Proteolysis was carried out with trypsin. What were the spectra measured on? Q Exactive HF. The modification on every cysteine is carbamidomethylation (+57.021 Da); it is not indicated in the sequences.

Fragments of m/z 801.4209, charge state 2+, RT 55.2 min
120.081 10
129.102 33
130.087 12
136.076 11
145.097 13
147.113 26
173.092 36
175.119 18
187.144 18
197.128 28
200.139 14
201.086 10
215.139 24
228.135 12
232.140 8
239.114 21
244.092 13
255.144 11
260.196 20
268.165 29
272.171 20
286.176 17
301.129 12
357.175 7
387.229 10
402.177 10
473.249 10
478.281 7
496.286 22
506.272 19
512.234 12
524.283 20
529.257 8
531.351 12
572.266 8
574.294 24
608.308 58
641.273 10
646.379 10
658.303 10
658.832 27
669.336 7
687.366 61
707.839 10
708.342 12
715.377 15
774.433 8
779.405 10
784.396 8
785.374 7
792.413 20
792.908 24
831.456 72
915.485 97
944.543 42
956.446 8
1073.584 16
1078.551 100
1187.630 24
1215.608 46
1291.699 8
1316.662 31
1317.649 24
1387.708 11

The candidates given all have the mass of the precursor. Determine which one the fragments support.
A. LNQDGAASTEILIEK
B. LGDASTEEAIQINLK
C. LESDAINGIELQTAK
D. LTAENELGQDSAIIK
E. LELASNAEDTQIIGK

Answer: D (LTAENELGQDSAIIK).

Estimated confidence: almost certain
Ions assigned: 831.456: y8, 944.543: y9, 129.102: y1-H2O, 1316.662: y12, 268.165: b3-H2O, 197.128: b2-H2O, 658.832: y12 2+, 147.113: y1, 215.139: b2, 792.908: precursor-NH3 2+, 1187.630: y11, 260.196: y2, 792.413: precursor-H2O 2+, 187.144: a2, 286.176: b3, 1073.584: y10, 512.234: b5-NH3, 531.351: y5, 130.087: y1-NH3, 1387.708: y13, 641.273: b6-NH3, 646.379: y6, 658.303: b6, 774.433: y7, 529.257: b5, 357.175: NEL internal